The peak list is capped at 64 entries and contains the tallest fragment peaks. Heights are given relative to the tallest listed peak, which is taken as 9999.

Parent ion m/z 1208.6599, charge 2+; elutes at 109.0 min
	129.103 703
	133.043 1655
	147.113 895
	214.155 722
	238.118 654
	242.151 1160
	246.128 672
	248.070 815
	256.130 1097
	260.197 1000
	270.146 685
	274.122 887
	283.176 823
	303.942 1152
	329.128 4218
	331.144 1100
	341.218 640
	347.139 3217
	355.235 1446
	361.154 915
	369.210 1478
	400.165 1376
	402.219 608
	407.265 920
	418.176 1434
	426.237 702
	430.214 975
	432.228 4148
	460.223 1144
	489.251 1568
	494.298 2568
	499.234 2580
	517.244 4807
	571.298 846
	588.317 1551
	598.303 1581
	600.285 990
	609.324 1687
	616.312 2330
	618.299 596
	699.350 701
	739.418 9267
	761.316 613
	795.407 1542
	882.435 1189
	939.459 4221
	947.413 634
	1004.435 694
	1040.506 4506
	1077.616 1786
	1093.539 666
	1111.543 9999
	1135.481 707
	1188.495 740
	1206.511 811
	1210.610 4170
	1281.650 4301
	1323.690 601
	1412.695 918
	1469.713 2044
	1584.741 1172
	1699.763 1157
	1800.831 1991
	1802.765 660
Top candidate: QILLGPNTGLSGGMPGALPPLPGKM (weak)
Fragment annotation: {"a2+": 214.155, "b2+": 242.151, "b3+": 355.235, "y4+": 432.228, "y7+": 739.418, "y11+": 1077.616}
Probably mixed in: VSC(+57.02)LGVTDDGMAVATGSWDSFLK, 2+, precursor 1208.56. Ions: y1+ 147.113, y2+ 260.197, b3+ 347.139, y3+ 407.265, b4+ 460.223, y4+ 494.298, b5+ 517.244, y5+ 609.324, b6+ 616.312, y6+ 795.407, y7+ 882.435, y8+ 939.459, b9+ 947.413, b10+ 1004.435, y9+ 1040.506, y10+ 1111.543, b11+ 1135.481, b12+ 1206.511, y11+ 1210.610, y12+ 1281.650, y13+ 1412.695, y14+ 1469.713, y15+ 1584.741, y16+ 1699.763

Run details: Organism of origin: Mus musculus. Conditions of this sample: genotype: wild type; health: healthy. Protein digestion was performed with trypsin. Measured on Q Exactive HF-X (HCD).